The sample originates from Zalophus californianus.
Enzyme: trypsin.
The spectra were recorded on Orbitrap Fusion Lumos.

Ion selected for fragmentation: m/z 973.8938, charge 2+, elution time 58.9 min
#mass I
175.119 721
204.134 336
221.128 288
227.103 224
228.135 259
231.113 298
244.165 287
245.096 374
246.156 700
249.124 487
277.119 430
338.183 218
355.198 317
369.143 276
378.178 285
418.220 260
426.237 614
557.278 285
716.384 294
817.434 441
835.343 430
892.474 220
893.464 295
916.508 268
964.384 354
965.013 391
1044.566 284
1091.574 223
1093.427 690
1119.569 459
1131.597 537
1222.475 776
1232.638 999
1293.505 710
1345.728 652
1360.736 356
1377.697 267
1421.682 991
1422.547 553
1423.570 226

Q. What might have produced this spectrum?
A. FTFEEAEEECENQDAR [near certain]

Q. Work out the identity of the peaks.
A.
175.12 → y1
221.13 → a2
231.11 → b2-H2O
246.16 → y2
249.12 → b2
378.18 → b3-H2O
835.34 → y7
964.38 → y8
1093.43 → y9
1222.48 → y10
1293.51 → y11
1422.55 → y12

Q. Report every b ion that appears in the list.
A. b2.

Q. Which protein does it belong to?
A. Versican core protein (VCAN, A0A6J2E7F5), residues 261 to 276.

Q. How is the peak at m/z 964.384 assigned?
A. The peak at m/z 964.384 comes from y8, that is, the last 8 residues (ECENQDAR), charge 1+.

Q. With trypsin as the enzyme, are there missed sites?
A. It has none.